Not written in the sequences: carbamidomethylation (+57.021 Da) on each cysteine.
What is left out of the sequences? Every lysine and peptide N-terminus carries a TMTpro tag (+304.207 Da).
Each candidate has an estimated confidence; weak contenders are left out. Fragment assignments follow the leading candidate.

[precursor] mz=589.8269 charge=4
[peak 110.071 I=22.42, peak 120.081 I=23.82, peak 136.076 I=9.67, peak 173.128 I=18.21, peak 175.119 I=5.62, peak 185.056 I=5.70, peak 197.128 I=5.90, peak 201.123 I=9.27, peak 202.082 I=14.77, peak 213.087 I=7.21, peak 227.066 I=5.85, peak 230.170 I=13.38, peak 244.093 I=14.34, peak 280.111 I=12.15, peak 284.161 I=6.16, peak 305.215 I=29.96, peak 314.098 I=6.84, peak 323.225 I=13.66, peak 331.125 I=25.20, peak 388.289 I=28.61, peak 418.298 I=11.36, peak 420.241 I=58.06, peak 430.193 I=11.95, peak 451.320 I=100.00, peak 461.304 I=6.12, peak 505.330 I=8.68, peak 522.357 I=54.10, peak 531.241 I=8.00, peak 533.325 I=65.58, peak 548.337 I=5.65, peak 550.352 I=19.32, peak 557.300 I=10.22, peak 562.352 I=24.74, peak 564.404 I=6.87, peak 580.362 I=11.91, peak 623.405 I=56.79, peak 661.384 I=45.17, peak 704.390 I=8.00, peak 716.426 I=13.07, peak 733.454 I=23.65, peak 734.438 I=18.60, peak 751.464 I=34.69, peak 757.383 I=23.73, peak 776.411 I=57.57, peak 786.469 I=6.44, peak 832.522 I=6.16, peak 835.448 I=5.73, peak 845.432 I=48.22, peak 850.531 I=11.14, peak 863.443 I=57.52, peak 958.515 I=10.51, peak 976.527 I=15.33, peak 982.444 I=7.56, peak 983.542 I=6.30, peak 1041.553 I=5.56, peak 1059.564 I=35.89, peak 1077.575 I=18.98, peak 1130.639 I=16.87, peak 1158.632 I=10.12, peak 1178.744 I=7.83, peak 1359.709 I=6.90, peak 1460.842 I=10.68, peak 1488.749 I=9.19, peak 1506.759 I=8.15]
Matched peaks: y1 +K = 451.320; y2 +A = 522.357; y3 +T = 623.405; y4 +Q = 751.464; y5 +V = 850.531; b1 +D = 420.241; b2 +I = 533.325; b3 +Q = 661.384; b4 +D = 776.411; b5 +S = 863.443; b6 +L = 976.527; b7 +T = 1077.575; b11 = 1506.759; y4-H2O = 733.454; y4-NH3 = 734.438; y5-H2O = 832.522; b5-H2O = 845.432; b6-H2O = 958.515; b7-H2O = 1059.564; b8-H2O = 1158.632; b10-H2O = 1359.709; b11-H2O = 1488.749; a2 = 505.330; a5 = 835.448; int(SL-CO) = 173.128; int(SL) = 201.123; int(SN) = 202.082; int(QD) = 244.093; int(QDS) = 331.125; int(VSNE) = 430.193; intact tag = 305.215
Proposed peptides: {"DIQDSLTVSNEVQTAK": "99%"}
Modified residues: only the fixed ones
Theoretical neutral mass: 2355.2779 Da
Precursor error: +0.3 ppm
Organism: Rattus norvegicus
Residues the ladder does not order: V8-E11

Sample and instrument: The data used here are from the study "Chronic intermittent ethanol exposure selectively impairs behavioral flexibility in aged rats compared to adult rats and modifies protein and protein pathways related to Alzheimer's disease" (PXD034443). Sampled organism(s): Rattus norvegicus. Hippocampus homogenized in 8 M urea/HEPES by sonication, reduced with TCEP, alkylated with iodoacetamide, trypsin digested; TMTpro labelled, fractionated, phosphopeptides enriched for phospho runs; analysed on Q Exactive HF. Protein cleavage by trypsin. For these measurements the instrument was Q Exactive HF.